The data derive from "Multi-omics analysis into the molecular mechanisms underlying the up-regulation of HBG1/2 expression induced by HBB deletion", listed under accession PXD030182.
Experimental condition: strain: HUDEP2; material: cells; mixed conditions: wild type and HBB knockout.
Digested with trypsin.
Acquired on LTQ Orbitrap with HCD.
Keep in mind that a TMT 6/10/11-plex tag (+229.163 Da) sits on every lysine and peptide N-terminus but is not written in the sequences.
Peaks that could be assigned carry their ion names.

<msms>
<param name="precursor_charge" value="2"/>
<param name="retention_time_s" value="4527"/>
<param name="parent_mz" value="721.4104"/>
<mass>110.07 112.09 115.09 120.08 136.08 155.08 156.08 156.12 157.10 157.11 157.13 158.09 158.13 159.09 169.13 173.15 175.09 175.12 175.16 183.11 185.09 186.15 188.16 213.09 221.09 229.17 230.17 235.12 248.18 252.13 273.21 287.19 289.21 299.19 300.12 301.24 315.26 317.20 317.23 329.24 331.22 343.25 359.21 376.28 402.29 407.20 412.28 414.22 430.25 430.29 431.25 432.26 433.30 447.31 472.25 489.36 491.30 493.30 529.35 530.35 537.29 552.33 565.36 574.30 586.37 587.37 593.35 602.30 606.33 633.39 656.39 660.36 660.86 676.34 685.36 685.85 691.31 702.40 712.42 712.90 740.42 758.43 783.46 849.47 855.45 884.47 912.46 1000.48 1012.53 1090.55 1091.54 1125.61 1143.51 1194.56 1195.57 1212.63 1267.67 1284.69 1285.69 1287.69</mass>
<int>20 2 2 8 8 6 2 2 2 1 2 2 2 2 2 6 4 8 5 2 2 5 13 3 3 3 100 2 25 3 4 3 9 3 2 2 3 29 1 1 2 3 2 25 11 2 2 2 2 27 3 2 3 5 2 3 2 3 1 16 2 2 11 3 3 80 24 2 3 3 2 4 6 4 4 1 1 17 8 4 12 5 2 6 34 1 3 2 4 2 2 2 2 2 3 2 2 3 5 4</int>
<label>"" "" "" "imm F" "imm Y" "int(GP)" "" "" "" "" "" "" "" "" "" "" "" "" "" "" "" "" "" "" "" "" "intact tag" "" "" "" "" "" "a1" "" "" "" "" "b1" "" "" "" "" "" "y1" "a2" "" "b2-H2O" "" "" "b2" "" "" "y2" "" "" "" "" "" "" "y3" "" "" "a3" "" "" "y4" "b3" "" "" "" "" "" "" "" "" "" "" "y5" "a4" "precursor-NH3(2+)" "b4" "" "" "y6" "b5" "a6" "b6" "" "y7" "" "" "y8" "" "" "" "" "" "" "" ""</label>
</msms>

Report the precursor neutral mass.
First m/z − 1.00728, then × 2: 1440.806 Da.

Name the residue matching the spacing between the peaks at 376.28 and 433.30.
The gap is 57.02, which matches glycine (G), residue mass 57.02.

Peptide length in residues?
It has 9 residues.

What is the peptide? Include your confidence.
SLYFN[Deamidated]GPGK, 99%

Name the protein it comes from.
Reelin (RELN, P78509), residues 1482 to 1490.

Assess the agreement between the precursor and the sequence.
By calculation the m/z is 721.4082, which means an error of +3.0 ppm.

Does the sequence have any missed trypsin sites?
None present.